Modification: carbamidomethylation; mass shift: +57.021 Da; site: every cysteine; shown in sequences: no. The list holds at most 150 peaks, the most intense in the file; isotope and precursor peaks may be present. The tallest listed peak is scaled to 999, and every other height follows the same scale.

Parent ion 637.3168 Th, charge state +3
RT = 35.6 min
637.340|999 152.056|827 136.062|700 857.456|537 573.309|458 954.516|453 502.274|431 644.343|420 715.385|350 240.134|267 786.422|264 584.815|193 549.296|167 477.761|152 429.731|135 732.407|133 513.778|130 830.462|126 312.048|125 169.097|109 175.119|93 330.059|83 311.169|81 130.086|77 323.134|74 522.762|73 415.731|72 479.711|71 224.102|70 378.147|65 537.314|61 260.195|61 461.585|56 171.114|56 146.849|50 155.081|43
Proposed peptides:
* GS[Phospho]PGQRPPVPAAAAAGAQAR, 90%
PTMs: phosphorylation on S2; Precursor mass error: -1.8 ppm; Share of listed intensity explained: 54%; Bond coverage: 8 of 19; Protein match: Ankyrin repeat domain-containing protein SOWAHB (SOWAHB, A6NEL2); Taxon: Homo sapiens
Identified fragments: 175.119 (y1+) | 502.274 (y5+) | 573.309 (y6+) | 644.343 (y7+) | 715.385 (y8+) | 786.422 (y9+) | 857.456 (y10+) | 954.516 (y11+) | 477.761 (y11++) | 224.102 (b3-H3PO4+) | 323.134 (b6-H2O++) | 429.731 (b9-H3PO4++) | 513.778 (b11-H3PO4++) | 549.296 (b12-H3PO4++) | 584.815 (b13-H3PO4++) | 155.081 (PG internal) | 169.097 (PA internal) | 240.134 (PAA internal)

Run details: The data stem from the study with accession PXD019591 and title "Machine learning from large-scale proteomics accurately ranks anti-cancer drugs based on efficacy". The origin of the sample is Homo sapiens. Sample details: material: cancer cell line. Digested with trypsin. Mass spectrometer: Q Exactive Plus.